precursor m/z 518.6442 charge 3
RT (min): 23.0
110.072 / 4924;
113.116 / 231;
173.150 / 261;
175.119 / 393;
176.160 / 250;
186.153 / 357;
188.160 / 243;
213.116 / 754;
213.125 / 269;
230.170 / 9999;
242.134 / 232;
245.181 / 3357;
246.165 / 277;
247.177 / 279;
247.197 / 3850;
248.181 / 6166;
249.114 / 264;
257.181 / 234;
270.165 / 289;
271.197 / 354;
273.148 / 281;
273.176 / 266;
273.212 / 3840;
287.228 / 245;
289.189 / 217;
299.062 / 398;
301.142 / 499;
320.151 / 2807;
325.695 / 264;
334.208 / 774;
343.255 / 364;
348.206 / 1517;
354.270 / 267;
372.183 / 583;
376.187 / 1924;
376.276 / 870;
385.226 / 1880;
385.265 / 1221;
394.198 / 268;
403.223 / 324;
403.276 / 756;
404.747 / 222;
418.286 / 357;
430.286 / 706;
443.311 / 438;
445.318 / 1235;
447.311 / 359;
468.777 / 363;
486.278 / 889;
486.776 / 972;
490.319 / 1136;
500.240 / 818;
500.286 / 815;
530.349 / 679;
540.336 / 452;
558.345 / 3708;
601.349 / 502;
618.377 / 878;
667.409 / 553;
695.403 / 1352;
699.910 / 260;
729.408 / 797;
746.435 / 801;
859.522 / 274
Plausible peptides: {"[TMT6plex]-LSQHLQQNK[TMT6plex]": "99%"}
Modified residues: a TMT 6/10/11-plex tag on the N-terminus and a TMT 6/10/11-plex tag on K9
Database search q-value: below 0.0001
Protein's organism: Synechococcus elongatus
Measured neutral mass: 1552.911 Da
Annotated peaks: y1 = 376.276, y2 = 490.319, y3 = 618.377, y4 = 746.435, y5 = 859.522, b1 = 343.255, b2 = 430.286, b3 = 558.345, b4 = 695.403, b4^2+ = 348.206, b5^2+ = 404.747, b6^2+ = 468.777, y3-17 = 601.349, y4-17 = 729.408, b3-18 = 540.336, a3 = 530.349, a4 = 667.409, imm. H = 110.072, tag ion = 230.170

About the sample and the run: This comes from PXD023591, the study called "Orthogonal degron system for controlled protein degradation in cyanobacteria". Organism of origin: Synechococcus elongatus PCC 7942 = FACHB-805. Proteolytic enzyme: trypsin.